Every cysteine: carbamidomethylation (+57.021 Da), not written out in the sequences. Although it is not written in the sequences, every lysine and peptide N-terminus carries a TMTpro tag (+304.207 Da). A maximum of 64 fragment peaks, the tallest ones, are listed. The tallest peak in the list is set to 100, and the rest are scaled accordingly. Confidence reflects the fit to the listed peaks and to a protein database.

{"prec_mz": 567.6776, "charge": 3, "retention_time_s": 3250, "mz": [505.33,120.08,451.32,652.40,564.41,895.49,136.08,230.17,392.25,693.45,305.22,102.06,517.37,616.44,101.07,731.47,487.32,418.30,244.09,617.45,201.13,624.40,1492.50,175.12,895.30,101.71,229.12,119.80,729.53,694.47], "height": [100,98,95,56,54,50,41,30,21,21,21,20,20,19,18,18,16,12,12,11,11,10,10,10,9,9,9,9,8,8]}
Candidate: SLFQDLELK
Confidence: high
Modified residues: only the fixed ones | Monoisotopic mass: 1700.0006 Da | Explained intensity: 74% | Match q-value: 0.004 | Protein match: Glutamate receptor 2 (Gria2, P23819) | Location: 194-202 | Protein's organism: Mus musculus | Residues whose order the peaks leave open: Q4-D5
Annotation:
101.07,imm(Q)
102.06,imm(E)
120.08,imm(F)
201.13,int DL-28
229.12,int DL
244.09,int QD
305.22,intact tag
392.25,b1
451.32,y1
487.32,b2-18
505.33,b2
564.41,y2
624.40,a3
652.40,b3
693.45,y3
895.49,b5

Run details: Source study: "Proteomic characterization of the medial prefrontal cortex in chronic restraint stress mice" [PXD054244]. Species sampled: Mus musculus. Sample conditions: material: medial prefrontal cortex. Protein cleavage by trypsin. The instrument was Orbitrap Fusion Lumos.